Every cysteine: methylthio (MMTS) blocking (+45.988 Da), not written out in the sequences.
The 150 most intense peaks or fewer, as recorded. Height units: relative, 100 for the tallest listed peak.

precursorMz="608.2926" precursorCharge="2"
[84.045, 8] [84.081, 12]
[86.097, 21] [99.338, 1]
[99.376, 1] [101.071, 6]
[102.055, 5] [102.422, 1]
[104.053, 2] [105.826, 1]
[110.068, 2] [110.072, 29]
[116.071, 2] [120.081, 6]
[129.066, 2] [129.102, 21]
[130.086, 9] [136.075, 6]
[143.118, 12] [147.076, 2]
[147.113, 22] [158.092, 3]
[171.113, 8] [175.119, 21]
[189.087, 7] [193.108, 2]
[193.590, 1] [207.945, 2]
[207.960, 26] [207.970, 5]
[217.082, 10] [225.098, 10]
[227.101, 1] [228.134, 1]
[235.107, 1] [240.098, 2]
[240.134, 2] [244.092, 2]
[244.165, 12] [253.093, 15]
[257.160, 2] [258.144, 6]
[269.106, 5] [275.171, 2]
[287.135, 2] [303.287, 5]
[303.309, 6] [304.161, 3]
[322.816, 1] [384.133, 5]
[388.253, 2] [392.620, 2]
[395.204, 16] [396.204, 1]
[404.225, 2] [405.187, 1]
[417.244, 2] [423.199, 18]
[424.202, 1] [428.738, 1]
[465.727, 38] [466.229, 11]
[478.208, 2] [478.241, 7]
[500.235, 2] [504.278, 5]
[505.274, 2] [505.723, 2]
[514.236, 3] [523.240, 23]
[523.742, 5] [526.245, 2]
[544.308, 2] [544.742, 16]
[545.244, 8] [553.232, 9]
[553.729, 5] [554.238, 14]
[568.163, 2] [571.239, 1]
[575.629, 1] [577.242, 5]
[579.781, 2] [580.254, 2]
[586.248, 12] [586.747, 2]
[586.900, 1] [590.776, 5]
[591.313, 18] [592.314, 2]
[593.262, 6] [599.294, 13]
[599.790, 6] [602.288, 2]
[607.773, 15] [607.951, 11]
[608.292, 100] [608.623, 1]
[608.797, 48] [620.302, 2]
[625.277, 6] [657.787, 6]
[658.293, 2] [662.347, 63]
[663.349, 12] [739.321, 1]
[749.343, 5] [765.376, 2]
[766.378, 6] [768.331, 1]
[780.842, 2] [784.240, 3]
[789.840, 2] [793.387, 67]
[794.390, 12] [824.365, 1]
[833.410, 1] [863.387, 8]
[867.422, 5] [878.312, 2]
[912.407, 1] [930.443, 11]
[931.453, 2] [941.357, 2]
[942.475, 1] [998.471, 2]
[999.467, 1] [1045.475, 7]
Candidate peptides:
1. GLDHMASSIER (99%)
Mods: none; Calculated mass: 1214.5714 Da; Mass error: -0.6 ppm; Cleavages seen: 10 of 10; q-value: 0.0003; Protein: Heterogeneous nuclear ribonucleoprotein M (Hnrnpm, Q9D0E1); Taxon: Mus musculus; Precursor neutral mass: 1214.571 Da; Order not fixed by the main ion series: none
Fragment annotation: 175.12 is y1, 304.16 is y2, 417.24 is y3, 504.28 is y4, 591.31 is y5, 662.35 is y6, 793.39 is y7, 930.44 is y8, 465.73 is y8^2+, 1045.48 is y9, 523.24 is y9^2+, 579.78 is y10^2+, 171.11 is b2, 423.20 is b4, 554.24 is b5, 625.28 is b6, 158.09 is y1-NH3, 287.14 is y2-NH3, 514.24 is y9-H2O^2+, 405.19 is b4-H2O, 143.12 is a2, 258.14 is a3, 395.20 is a4, 526.25 is a5, 599.29 is parent-H2O^2+, 608.29 is parent^2+, 225.10 is internal-DH-CO, 253.09 is internal-DH, 269.11 is internal-HM, 384.13 is internal-DHM, 84.05 is immonium E-H2O, 86.10 is immonium L/I, 102.06 is immonium E, 104.05 is immonium M, 110.07 is immonium H, 396.20 is a4 isotope, 424.20 is b4 isotope, 466.23 is y8^2+ isotope, 523.74 is y9^2+ isotope, 592.31 is y5 isotope, 599.79 is parent-H2O^2+ isotope, 608.80 is parent^2+ isotope, 663.35 is y6 isotope, 794.39 is y7 isotope, 931.45 is y8 isotope

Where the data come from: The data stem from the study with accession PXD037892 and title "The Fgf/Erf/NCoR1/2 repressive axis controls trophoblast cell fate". The sample was taken from Mus musculus. Sample details: strain: TSGFP trophoblast stem cell line; material: trophoblast stem cells; genotype: Tbl1x-3xFlag overexpression; treatment: PD0325901; dose: 3 µM; extract: anti-FLAG co-immunoprecipitation of nuclear extract, on-bead digest; method: Q Exactive HF. Digestion was done with trypsin. Note that fragmentation was by HCD.